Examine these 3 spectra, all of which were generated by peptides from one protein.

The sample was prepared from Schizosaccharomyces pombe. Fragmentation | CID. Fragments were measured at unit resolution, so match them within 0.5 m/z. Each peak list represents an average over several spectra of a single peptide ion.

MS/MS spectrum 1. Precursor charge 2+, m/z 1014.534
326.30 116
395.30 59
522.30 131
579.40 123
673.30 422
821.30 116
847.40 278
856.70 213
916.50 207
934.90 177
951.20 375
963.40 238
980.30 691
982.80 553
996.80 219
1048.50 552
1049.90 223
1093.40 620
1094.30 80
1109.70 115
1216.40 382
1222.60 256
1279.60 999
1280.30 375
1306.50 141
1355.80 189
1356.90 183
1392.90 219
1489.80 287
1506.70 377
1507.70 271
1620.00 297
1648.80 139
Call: VPVLLGGLGEIC[Carbamidomethyl]M[Oxidation]GGNQVAK
Conf.: 0.99
Matched peaks: 1279.60 y12, 980.30 y9, 1093.40 y10, 1048.50 b11, 673.30 y7, 1506.70 y15, 1620.00 y16, 1489.80 y15-NH3, 1507.70 y15 iso1, 1222.60 y11, 963.40 y9-NH3, 1392.90 y13, 916.50 y18++, 1355.80 b13, 1356.90 b13 iso1, 522.30 b5, 579.40 b6, 1094.30 y10 iso1

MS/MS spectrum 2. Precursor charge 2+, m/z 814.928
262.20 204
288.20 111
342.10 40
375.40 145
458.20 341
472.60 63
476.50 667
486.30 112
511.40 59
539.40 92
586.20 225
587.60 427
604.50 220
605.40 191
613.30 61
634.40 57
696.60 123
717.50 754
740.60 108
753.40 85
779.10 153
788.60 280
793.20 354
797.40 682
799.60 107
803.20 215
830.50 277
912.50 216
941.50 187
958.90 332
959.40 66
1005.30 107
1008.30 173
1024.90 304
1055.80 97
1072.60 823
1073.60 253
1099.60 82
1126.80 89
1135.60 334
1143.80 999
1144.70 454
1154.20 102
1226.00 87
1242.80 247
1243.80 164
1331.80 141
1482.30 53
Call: VDGDVANQLLQTIDK
Conf.: 0.99
Matched peaks: 1143.80 y10, 1072.60 y9, 717.50 y6, 476.50 y4, 1144.70 y10 iso1, 1135.60 b11-H2O, 958.90 y8, 830.50 y7, 1073.60 y9 iso1, 1242.80 y11, 604.50 y5, 912.50 b9, 262.20 y2, 1243.80 y11 iso1, 375.40 y3, 486.30 b5, 799.60 b8, 1055.80 y9-NH3, 539.40 b6-H2O, 1126.80 y10-NH3

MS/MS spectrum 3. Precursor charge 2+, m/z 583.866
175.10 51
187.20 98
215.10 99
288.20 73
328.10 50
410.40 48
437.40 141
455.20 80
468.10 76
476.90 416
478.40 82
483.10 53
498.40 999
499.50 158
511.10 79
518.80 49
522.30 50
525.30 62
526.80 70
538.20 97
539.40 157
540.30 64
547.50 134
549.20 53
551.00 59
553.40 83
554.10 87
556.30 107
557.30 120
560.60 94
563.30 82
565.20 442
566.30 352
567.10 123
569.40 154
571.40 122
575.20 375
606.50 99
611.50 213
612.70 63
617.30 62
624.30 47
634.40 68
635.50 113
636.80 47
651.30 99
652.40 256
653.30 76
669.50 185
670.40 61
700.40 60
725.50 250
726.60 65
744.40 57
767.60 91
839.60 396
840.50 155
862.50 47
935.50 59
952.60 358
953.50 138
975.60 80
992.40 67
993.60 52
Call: TLLNNLPILR
Conf.: 0.99
Matched peaks: 498.40 y4, 476.90 y8++, 839.60 y7, 575.20 precursor-H2O++, 952.60 y8, 652.40 b6-NH3, 725.50 y6, 611.50 y5, 669.50 b6, 499.50 y4 iso1, 539.40 b5-NH3, 840.50 y7 iso1, 953.50 y8 iso1, 556.30 b5, 215.10 b2, 187.20 a2, 975.60 b9-NH3, 653.30 b6-NH3 iso1, 288.20 y2, 726.60 y6 iso1, 540.30 b5-NH3 iso1, 670.40 b6 iso1, 175.10 y1, 862.50 b8-NH3

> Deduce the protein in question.
Hydroxamate-type ferrichrome siderophore peptide synthetase (sib1, Q9P7T1).